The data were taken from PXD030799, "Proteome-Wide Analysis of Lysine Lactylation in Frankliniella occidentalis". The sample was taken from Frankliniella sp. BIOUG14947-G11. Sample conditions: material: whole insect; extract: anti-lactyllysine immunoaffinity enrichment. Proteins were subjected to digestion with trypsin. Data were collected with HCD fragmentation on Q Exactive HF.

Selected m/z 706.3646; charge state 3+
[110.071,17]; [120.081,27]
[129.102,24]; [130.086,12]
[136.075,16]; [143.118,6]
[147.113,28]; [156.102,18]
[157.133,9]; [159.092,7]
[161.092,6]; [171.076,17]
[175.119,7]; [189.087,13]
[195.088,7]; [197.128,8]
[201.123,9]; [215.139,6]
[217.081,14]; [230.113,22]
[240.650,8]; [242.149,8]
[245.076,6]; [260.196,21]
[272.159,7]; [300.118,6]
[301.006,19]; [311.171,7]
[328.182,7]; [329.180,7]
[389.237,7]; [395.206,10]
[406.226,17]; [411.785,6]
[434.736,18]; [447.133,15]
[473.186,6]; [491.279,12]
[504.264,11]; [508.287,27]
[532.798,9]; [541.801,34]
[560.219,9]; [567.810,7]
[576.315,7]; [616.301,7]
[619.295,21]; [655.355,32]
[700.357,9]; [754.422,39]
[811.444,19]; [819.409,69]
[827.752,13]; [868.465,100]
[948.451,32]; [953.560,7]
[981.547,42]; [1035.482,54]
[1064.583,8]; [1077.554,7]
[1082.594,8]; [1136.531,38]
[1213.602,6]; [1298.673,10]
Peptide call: HGK(lac)IFVGGLTSELSDDEIK
Chance of being right: 90%
PTMs: lactylation on K3
Elemental formula: C93H149N23O33
Calculated mass: 2116.0688 Da
Order not fixed by the main ion series: H1-G2, L13-S14
Fragment assignments: 110.071 = Imm-H, 120.081 = Imm-F, 129.102 = y1-H2O, 130.086 = y1-NH3, 147.113 = y1, 161.092 = TS-CO internal, 171.076 = TS-H2O internal, 189.087 = TS internal, 195.088 = b2, 197.128 = LT-H2O internal, 201.123 = LS internal, 215.139 = LT internal, 217.081 = SE internal, 245.076 = DE internal, 260.196 = y2, 272.159 = GLT internal, 328.182 = b5^2, 329.180 = GGLT internal, 389.237 = y3, 395.206 = b3, 406.226 = b7^2, 434.736 = b8^2, 447.133 = SDDE internal, 473.186 = DDEI internal, 491.279 = b9^2, 504.264 = y4, 508.287 = b4, 532.798 = b10-H2O^2, 541.801 = b10^2, 576.315 = b11-H2O^2, 616.301 = y11-H2O^2, 619.295 = y5, 655.355 = b5, 700.357 = parent-H2O^3, 754.422 = b6, 811.444 = b7, 819.409 = y7, 868.465 = b8, 948.451 = y8, 953.560 = a9, 981.547 = b9, 1035.482 = y9, 1064.583 = b10-H2O, 1082.594 = b10, 1136.531 = y10, 1298.673 = b12